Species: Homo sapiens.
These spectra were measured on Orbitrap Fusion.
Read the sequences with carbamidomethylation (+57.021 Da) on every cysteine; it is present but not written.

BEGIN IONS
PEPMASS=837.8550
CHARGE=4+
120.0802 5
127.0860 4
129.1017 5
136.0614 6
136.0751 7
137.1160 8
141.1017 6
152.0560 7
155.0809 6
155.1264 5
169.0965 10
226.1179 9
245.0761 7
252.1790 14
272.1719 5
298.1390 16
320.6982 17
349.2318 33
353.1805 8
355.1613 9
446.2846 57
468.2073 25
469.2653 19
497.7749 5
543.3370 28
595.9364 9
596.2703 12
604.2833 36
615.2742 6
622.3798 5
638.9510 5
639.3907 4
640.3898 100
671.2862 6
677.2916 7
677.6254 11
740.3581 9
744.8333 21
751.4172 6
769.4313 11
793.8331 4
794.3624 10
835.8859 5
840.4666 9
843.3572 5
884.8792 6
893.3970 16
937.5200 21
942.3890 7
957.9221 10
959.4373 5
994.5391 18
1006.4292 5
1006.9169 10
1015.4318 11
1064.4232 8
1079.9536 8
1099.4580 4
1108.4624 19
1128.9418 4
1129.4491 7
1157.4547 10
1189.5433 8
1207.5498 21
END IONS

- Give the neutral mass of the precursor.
  M = (m/z − 1.00728) × 4 = 3347.391 Da.

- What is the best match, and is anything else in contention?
  R[+10.0083]ADDFPVR[+10.0083]DDPS[+79.9663]DVT[+79.9663]DEDEGPAEPPPPPK[+8.0142] (secure)

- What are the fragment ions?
  120.0802 [F immonium], 127.0860 [internal-GP-28], 137.1160 [y_1-18], 141.1017 [internal-PA-28], 155.0809 [internal-GP], 155.1264 [y_1], 169.0965 [internal-PA], 226.1179 [internal-GPA], 245.0761 [internal-DE], 252.1790 [y_2], 272.1719 [y_5(2+)], 298.1390 [internal-PAE], 320.6982 [y_6(2+)], 349.2318 [y_3], 353.1805 [b_3], 355.1613 [internal-EGPA], 446.2846 [y_4], 468.2073 [b_4], 469.2653 [y_9(2+)], 497.7749 [y_10(2+)], 543.3370 [y_5], 604.2833 [b_10(2+)], 615.2742 [b_5], 640.3898 [y_6], 744.8333 [b_13-98(2+)], 751.4172 [y_7-18], 769.4313 [y_7], 794.3624 [b_7-17], 840.4666 [y_8], 843.3572 [b_14(2+)], 884.8792 [b_15-98(2+)], 937.5200 [y_9], 942.3890 [b_16-98(2+)], 994.5391 [y_10], 1006.9169 [b_17-98(2+)], 1064.4232 [b_18-98(2+)], 1079.9536 [y_20-98(2+)], 1128.9418 [y_20(2+)], 1129.4491 [y_20(2+) iso1], 1157.4547 [b_20-98(2+)], 1189.5433 [b_10-18], 1207.5498 [b_10]

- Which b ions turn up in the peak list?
  b3, b4, b5, b10 and b14.